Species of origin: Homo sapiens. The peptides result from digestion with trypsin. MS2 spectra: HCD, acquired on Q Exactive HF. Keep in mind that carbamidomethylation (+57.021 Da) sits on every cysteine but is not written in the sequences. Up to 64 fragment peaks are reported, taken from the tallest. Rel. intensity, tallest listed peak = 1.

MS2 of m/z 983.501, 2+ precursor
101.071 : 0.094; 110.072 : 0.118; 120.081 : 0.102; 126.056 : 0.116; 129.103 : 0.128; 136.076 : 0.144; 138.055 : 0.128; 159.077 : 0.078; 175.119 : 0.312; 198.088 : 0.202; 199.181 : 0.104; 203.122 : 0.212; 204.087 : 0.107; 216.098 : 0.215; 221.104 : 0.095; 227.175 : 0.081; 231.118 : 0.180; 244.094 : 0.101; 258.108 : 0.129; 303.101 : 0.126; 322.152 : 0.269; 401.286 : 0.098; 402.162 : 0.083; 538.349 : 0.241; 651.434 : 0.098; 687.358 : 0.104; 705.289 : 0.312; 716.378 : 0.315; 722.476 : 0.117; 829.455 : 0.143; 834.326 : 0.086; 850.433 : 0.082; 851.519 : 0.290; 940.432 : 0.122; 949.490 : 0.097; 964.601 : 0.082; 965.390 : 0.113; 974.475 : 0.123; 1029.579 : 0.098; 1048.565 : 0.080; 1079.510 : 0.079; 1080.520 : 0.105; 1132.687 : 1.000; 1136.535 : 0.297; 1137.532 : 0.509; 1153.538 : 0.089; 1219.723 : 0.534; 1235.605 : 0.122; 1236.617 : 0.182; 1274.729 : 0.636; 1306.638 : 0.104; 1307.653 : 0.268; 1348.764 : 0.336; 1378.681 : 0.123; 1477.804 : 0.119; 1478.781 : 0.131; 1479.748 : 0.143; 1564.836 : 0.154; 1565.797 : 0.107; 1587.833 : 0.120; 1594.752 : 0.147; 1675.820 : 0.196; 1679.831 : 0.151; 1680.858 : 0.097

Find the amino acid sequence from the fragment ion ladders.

Precursor record: m/z 983.501 | charge 2+ | neutral mass 1964.987 Da.

y ladder (C-terminus first), start = water + proton (19.018):
y1 175.119: +156.101 = R
y3 401.286: +226.167 = possibly L/I + L/I
y4 538.349: +137.063 = H
y5 651.434: +113.085 = L/I
y6 722.476: +71.042 = A
y7 851.519: +129.043 = E
y8 964.601: +113.082 = L/I
y10 1132.687: +168.086 = tentatively A + P, order unknown
y11 1219.723: +87.036 = S
y12 1348.764: +129.041 = E
y13 1477.804: +129.040 = E
y14 1564.836: +87.032 = S
From the final y ion to the whole peptide (MH+): 401.16 = a gap of unknown composition

Series: b; read from: N-terminus; start: a proton (1.007):
b? 216.098: +215.091 = tentatively N + T, or Q + S, order unknown
b? 402.162: +186.064 = tentatively W, or A + D, or E + G, order unknown
b? 834.326: +432.164 = a gap of unknown composition

Putting the steps together: [215.091 Da][186.064 Da]SEES[168.086 Da]LEALH[226.167 Da]R. This is not a full sequence. Read L as L or I.

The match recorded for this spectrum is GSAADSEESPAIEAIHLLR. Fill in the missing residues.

215.091: GSA, 215.091 by calculation
186.064: AD, 186.064 by calculation
168.086: PA, 168.090 by calculation
226.167: LL, 226.168 by calculation
Whole peptide: calculated 1964.980 Da, measured 1964.987.

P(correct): 99%
Ions assigned: imm. H at 110.072, y1 at 175.119, b3-H2O at 198.088, b3 at 216.098, int(AAD) at 258.108, y3 at 401.286, b5 at 402.162, y4 at 538.349, y5 at 651.434, y6 at 722.476, b9 at 834.326, y7 at 851.519, y8 at 964.601, y10 at 1132.687, y11 at 1219.723, y12 at 1348.764, y13 at 1477.804, y14 at 1564.836